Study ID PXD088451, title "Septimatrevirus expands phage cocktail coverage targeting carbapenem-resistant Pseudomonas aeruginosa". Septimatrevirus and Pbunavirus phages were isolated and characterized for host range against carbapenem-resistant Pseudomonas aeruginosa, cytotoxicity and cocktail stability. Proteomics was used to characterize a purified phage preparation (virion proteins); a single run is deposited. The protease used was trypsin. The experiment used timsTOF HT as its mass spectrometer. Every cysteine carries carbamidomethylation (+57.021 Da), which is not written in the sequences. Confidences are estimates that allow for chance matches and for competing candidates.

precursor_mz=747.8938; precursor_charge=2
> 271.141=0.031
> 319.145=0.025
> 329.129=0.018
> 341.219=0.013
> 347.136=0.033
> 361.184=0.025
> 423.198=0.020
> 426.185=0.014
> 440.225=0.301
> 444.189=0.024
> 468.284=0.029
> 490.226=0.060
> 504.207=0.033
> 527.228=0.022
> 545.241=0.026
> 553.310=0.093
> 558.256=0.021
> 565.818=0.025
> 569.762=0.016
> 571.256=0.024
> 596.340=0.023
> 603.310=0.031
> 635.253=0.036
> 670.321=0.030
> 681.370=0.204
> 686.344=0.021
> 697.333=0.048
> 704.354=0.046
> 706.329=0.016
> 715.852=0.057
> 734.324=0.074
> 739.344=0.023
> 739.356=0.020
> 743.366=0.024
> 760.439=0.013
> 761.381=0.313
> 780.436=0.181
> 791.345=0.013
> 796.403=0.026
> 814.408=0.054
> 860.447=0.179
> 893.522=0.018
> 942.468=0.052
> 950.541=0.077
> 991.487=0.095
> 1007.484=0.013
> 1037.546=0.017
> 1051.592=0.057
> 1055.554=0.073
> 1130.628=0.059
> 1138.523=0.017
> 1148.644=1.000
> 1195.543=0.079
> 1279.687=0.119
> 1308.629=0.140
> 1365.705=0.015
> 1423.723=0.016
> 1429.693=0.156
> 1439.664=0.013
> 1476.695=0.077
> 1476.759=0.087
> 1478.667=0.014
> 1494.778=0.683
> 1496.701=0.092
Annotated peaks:
ion	m/z
y4+	440.225
y5+	553.310
y6+	681.370
y7+	780.436
y8+	893.522
y9+	950.541
y10+	1051.592
y11+	1148.644
y12+	1279.687
y14+	1423.723
b4+	347.136
b5+	444.189
b6+	545.241
b9+	814.408
b10+	942.468
b11+	1055.554
y4-NH3+	423.198
y11-H2O+	1130.628
y11-H2O++	565.818
b4-H2O+	329.129
b5-H2O+	426.185
b6-H2O+	527.228
b8-H2O+	697.333
b9-H2O+	796.403
b11-H2O+	1037.546
a4+	319.145
parent+	1494.778
LVQ internal	341.219
PTGLV internal	468.284
PTGLVQ internal	596.340
First choice: AGSMPTGLVQIPN[Ammonia-loss]AR, probability 0.70
Precursor neutral mass: 1493.773 Da